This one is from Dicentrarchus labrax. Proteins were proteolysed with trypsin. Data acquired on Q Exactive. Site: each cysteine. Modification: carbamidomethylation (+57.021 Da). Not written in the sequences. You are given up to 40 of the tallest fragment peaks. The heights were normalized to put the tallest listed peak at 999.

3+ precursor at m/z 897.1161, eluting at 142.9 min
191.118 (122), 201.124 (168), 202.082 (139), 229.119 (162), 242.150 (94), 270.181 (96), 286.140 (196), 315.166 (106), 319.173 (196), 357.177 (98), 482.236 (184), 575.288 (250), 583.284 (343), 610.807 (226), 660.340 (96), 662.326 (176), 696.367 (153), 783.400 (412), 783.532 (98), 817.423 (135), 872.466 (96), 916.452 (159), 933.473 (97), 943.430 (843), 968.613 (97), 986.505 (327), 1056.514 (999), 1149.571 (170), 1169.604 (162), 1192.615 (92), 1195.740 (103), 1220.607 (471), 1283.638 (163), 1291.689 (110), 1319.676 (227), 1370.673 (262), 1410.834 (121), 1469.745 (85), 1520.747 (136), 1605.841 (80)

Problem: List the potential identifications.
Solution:
1. AFDTARPINYAVSNIICSITYGSR | confident

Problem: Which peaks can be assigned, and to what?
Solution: a2+ (191.12) | internal SI (201.12) | internal SN (202.08) | internal SNI (315.17) | y3+ (319.17) | y4+ (482.24) | b10++ (575.29) | y5+ (583.28) | b11++ (610.81) | b12++ (660.34) | b6+ (662.33) | y6+ (696.37) | y7+ (783.40) | b15++ (817.42) | b8+ (872.47) | y8+ (943.43) | b9+ (986.51) | y9+ (1056.51) | b10+ (1149.57) | y10+ (1169.60) | a11+ (1192.62) | b11+ (1220.61) | y11+ (1283.64) | b12+ (1319.68) | y12+ (1370.67) | y13+ (1469.75) | b14+ (1520.75)

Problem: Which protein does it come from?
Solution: Cytochrome P450 2K1 (A0A8P4KGN5), residues 176 to 199.

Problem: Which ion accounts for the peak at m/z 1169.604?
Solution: The peak at m/z 1169.604 is assigned to y10+, which represents the last 10 residues (IICSITYGSR), charge 1+.

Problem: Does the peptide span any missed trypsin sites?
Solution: No.

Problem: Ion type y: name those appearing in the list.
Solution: y3, y4, y5, y6, y7, y8, y9, y10, y11, y12 and y13.